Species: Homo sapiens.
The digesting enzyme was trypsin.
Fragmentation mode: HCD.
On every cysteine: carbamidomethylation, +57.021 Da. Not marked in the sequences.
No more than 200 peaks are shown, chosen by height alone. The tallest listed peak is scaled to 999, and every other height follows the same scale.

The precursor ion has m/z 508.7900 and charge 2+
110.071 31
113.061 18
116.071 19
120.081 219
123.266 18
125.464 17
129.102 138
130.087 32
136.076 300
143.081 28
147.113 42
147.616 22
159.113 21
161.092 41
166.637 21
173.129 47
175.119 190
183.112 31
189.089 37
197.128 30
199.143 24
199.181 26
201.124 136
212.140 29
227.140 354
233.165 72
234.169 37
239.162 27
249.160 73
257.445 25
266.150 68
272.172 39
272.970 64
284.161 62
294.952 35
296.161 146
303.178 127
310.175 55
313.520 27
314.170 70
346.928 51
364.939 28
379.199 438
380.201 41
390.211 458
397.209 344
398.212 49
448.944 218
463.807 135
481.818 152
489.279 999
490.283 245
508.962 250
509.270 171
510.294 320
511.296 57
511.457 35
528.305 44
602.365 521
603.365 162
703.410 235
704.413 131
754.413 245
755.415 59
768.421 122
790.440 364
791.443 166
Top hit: [Acetyl]-ALSTIVSQR
Estimated confidence: near certain, 99%
Not ruled out: none found
Monoisotopic mass: 1015.5662 Da | Precursor error: -0.7 ppm | Share of listed intensity explained: 56% | Backbone bonds with an ion: 7 of 8 | From protein: Centromere protein W (CENPW, Q5EE01) | Position in protein: 2-10 | Measured neutral mass: 1015.565 Da
Identified fragments: 161.092 is ST-CO internal, 173.129 is LS-CO internal, 175.119 is y1, 183.112 is LS-H2O internal, 189.089 is ST internal, 199.143 is a2, 201.124 is LS internal, 227.140 is b2, 296.161 is b3-H2O, 303.178 is y2, 314.170 is b3, 390.211 is y3, 397.209 is b4-H2O, 398.212 is b4-H2O iso1, 489.279 is y4, 490.283 is y4 iso1, 528.305 is b5, 602.365 is y5, 603.365 is y5 iso1, 703.410 is y6, 704.413 is y6 iso1, 790.440 is y7, 791.443 is y7 iso1